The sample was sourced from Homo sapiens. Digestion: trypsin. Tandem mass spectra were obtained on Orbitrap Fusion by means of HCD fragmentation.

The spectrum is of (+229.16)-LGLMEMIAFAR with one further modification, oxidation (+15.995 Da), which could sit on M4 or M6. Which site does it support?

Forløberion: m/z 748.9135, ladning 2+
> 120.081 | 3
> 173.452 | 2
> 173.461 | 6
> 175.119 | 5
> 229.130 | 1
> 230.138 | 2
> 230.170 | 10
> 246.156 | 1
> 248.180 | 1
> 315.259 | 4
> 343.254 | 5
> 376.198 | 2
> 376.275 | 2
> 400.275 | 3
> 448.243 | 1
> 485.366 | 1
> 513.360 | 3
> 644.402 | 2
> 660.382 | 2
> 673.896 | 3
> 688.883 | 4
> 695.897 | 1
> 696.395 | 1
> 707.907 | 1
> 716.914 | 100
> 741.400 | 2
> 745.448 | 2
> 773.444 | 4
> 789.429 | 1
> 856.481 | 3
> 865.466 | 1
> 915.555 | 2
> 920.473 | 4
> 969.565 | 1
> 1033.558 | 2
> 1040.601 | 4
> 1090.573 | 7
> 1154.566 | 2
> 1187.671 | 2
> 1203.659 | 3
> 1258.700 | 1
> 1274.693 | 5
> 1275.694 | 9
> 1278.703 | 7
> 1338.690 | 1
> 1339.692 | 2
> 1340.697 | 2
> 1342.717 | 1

The site that agrees with b4+ at 644.402 and b5+ at 773.444 is M6 and not M4. (+229.16)-LGLMEM(+15.99)IAFAR, modified at M6.

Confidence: 98%
Fragment matches:
mz,ion
716.914,precursor-CH4SO++
230.170,tag ion
1090.573,y10-CH4SO+
343.254,b1+
175.119,y1+
920.473,b6+
315.259,a1+
773.444,b5+
1040.601,b8-CH4SO+
856.481,b6-CH4SO+
513.360,b3+
400.275,b2+
120.081,imm. F
660.382,y6-CH4SO+
644.402,b4+
376.198,y3-NH3+
1187.671,b9-CH4SO+
745.448,a5+
1033.558,b7+
1154.566,y10+
229.130,y2-NH3+
969.565,b7-CH4SO+
485.366,a3+
1258.700,b10-CH4SO+
246.156,y2+
789.429,y7-CH4SO+